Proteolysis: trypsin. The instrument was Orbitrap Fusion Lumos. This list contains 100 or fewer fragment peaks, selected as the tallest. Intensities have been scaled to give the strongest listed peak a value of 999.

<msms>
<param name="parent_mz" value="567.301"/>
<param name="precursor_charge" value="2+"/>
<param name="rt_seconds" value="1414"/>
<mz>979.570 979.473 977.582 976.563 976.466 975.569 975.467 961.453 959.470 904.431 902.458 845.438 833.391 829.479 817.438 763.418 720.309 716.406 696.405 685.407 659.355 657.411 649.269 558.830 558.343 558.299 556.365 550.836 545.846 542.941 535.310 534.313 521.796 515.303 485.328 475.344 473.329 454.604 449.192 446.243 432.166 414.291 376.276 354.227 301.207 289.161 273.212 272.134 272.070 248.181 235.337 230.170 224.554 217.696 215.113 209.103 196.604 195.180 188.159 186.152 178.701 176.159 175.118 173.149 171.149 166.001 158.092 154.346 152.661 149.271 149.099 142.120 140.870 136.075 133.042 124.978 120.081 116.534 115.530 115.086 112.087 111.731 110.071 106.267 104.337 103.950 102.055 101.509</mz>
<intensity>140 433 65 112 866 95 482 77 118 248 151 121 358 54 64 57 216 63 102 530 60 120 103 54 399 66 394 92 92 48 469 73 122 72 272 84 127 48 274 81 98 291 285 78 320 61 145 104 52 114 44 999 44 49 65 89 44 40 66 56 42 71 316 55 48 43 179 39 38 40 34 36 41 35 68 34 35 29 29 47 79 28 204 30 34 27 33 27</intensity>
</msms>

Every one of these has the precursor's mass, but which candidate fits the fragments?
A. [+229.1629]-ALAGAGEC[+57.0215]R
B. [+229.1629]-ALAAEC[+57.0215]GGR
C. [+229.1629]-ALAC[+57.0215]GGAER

Choose B, [+229.1629]-ALAAEC[+57.0215]GGR.

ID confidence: secure, 99%
Peak identities: 102.055 (imm(E)), 112.087 (imm(R-NH3)), 133.042 (imm(C(cam))), 158.092 (y1-NH3), 175.118 (y1), 215.113 (y2-NH3), 230.170 (intact tag), 272.134 (y3-NH3), 273.212 (a1), 289.161 (y3), 301.207 (b1), 414.291 (b2), 432.166 (y4-NH3), 449.192 (y4), 485.328 (b3), 556.365 (b4), 558.299 (precursor-H2O++), 649.269 (y6), 657.411 (a5), 685.407 (b5), 720.309 (y7), 817.438 (a6), 833.391 (y8), 845.438 (b6), 902.458 (b7)